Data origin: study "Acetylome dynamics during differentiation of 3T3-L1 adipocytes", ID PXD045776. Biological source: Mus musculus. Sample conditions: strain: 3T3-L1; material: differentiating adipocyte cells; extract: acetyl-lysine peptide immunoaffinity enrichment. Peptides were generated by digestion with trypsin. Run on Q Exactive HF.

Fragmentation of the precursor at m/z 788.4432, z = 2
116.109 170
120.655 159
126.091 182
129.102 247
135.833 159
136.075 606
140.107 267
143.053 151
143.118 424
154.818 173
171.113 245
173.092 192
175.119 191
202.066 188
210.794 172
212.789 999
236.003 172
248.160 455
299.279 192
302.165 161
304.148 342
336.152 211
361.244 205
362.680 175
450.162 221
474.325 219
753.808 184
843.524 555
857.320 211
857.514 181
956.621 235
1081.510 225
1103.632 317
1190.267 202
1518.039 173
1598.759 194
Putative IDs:
* AVSSQM[+15.9949]IGQK[+56.0262]LITK, probability 0.90
Mods: oxidation on M6 and propionylation on K10
Calculated monoisotopic mass: 1574.8702 Da
Precursor error: +1.1 ppm
Matched intensity: 33%
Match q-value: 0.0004
Protein match: Succinate--CoA ligase [ADP-forming] subunit beta, mitochondrial (Sucla2, Q9Z2I9)
Position in protein: 130-143
Taxon: Mus musculus
Stretches of unproven order: A1-V2, S3-Q5, G8-K10, T13-K14
Matched peaks: 843.524: y7, 248.160: y2, 143.118: a2, 1103.632: y9, 129.102: y1-18, 171.113: b2, 956.621: y8, 450.162: SSQM[+15.9949] internal, 474.325: y4, 361.244: y3